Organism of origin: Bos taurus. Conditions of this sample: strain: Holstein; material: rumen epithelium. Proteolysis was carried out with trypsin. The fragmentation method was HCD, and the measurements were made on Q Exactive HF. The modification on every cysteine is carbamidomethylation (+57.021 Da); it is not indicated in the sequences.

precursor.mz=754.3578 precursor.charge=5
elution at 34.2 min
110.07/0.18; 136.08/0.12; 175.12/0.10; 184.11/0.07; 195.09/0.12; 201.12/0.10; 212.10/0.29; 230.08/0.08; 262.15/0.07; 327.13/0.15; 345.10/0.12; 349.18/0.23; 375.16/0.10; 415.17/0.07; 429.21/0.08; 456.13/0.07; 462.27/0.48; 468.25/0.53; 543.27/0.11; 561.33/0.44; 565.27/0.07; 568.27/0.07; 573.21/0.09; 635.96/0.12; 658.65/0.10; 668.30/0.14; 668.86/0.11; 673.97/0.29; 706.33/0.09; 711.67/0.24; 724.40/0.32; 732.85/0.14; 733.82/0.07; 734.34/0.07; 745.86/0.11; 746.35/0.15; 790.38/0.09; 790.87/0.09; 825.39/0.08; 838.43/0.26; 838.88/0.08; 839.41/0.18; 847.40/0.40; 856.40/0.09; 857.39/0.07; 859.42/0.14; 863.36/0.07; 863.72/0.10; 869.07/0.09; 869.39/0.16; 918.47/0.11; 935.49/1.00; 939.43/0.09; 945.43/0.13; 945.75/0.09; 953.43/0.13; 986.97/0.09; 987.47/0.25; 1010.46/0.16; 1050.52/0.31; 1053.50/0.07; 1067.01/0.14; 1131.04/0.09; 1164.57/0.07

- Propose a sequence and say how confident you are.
  HGGYKPTDEHKTDLNPDNLQGGDDLDPNYVLSSR - secure

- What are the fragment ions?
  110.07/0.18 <imm(H)>; 136.08/0.12 <imm(Y)>; 175.12/0.10 <y1>; 184.11/0.07 <internal NP-CO>; 195.09/0.12 <b2>; 201.12/0.10 <internal LS>; 212.10/0.29 <internal NP>; 230.08/0.08 <internal DN>; 262.15/0.07 <y2>; 327.13/0.15 <internal NPD>; 345.10/0.12 <internal GGDD>; 349.18/0.23 <y3>; 375.16/0.10 <internal PNY>; 415.17/0.07 <b4>; 429.21/0.08 <?>; 456.13/0.07 <?>; 462.27/0.48 <y4>; 468.25/0.53 <y8 2+>; 543.27/0.11 <b5>; 561.33/0.44 <y5>; 565.27/0.07 <b15 3+>; 568.27/0.07 <internal PDNLQ>; 573.21/0.09 <?>; 635.96/0.12 <b17 3+>; 658.65/0.10 <?>; 668.30/0.14 <?>; 668.86/0.11 <?>; 673.97/0.29 <b18 3+>; 706.33/0.09 <?>; 711.67/0.24 <b19 3+>; 724.40/0.32 <y6>; 732.85/0.14 <?>; 733.82/0.07 <?>; 734.34/0.07 <?>; 745.86/0.11 <?>; 746.35/0.15 <?>; 790.38/0.09 <b14 2+>; 790.87/0.09 <?>; 825.39/0.08 <?>; 838.43/0.26 <y7>; 838.88/0.08 <b15-NH3 2+>; 839.41/0.18 <?>; 847.40/0.40 <b15 2+>; 856.40/0.09 <b8>; 857.39/0.07 <?>; 859.42/0.14 <?>; 863.36/0.07 <?>; 863.72/0.10 <?>; 869.07/0.09 <b24 3+>; 869.39/0.16 <?>; 918.47/0.11 <y8-NH3>; 935.49/1.00 <y8>; 939.43/0.09 <?>; 945.43/0.13 <?>; 945.75/0.09 <?>; 953.43/0.13 <b17 2+>; 986.97/0.09 <?>; 987.47/0.25 <?>; 1010.46/0.16 <b18 2+>; 1050.52/0.31 <y9>; 1053.50/0.07 <?>; 1067.01/0.14 <b19 2+>; 1131.04/0.09 <b20 2+>; 1164.57/0.07 <?>

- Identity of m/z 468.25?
  What appears at m/z 468.25 is y8 2+, namely the last 8 residues (PNYVLSSR), charge 2+.

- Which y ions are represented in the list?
  y1, y2, y3, y4, y5, y6, y7, y8 and y9.